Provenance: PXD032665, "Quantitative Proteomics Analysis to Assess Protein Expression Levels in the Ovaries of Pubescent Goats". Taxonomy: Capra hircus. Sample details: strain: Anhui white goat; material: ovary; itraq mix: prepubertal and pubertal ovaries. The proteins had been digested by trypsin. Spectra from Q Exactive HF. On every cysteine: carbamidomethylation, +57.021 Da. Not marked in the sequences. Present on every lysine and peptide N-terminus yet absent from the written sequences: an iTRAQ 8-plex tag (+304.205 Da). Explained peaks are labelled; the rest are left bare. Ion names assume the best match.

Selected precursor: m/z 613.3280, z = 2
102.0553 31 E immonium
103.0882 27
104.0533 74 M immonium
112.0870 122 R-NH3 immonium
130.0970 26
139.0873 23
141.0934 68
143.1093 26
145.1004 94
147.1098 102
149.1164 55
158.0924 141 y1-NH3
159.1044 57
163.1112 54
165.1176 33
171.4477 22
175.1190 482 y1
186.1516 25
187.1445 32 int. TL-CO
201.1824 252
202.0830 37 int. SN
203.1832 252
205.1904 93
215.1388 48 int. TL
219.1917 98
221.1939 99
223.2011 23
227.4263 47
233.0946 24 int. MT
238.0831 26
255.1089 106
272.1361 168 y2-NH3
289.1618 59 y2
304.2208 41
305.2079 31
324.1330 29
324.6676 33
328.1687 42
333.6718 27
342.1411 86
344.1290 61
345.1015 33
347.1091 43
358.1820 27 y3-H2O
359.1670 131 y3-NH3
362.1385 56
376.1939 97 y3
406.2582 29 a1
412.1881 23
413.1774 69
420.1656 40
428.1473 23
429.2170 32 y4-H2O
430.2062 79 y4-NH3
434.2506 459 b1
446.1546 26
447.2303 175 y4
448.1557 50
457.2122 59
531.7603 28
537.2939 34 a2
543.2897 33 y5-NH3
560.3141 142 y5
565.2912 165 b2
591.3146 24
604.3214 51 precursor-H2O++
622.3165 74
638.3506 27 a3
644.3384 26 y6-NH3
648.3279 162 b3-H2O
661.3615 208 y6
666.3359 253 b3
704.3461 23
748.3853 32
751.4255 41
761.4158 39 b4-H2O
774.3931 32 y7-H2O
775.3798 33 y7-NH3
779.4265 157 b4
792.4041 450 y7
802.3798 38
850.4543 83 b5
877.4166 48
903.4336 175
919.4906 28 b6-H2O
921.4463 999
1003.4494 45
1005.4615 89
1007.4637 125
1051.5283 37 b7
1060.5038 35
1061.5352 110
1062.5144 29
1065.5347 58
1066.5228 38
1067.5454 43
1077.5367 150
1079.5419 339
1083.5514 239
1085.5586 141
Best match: EMTLASNR 99%
Error: -2.0 ppm
Protein match: VPS37B subunit of ESCRT-I (VPS37B, A0A452F130)
Position in protein: 46-53
Species: Capra hircus
Observed mass: 1224.641 Da
Residues whose order the peaks leave open: none